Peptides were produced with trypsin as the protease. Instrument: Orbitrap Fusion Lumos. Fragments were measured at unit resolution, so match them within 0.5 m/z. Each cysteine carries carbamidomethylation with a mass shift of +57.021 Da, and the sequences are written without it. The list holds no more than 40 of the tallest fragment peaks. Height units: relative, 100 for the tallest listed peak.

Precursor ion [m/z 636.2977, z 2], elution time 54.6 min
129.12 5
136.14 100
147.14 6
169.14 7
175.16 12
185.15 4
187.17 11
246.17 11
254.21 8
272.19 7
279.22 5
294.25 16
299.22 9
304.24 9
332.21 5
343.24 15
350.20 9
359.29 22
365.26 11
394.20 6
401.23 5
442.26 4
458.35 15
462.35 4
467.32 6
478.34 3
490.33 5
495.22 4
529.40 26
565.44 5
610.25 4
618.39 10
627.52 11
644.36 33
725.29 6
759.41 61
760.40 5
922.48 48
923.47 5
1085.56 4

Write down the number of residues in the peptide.
Length: 11 residues.

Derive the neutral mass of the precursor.
Subtract 1.00728 from the m/z and multiply the result by 2: 1270.581 Da.

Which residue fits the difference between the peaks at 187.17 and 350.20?
Spacing 163.03 -> tyrosine (Y), residue mass 163.06.

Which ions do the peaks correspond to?
136.14: immonium Y
169.14: b2-H2O
175.16: y1
187.17: b2
246.17: y2
332.21: b3-H2O
350.20: b3
359.29: y3
458.35: y4
495.22: b4-H2O
529.40: y5
610.25: b5-H2O
627.52: prec-H2O++
644.36: y6
725.29: b6-H2O
759.41: y7
760.40: y7 13C
922.48: y8
923.47: y8 13C
1085.56: y9

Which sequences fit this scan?
EGYYDDAVLAR - 99%

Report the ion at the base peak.
The peak at m/z 136.14 is assigned to immonium Y, which represents the immonium ion of tyrosine.

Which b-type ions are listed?
b2 and b3.

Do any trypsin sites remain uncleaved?
Zero missed sites.

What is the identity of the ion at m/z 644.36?
m/z 644.36 is due to y6, that is, the last 6 residues (DAVLAR), charge 1+.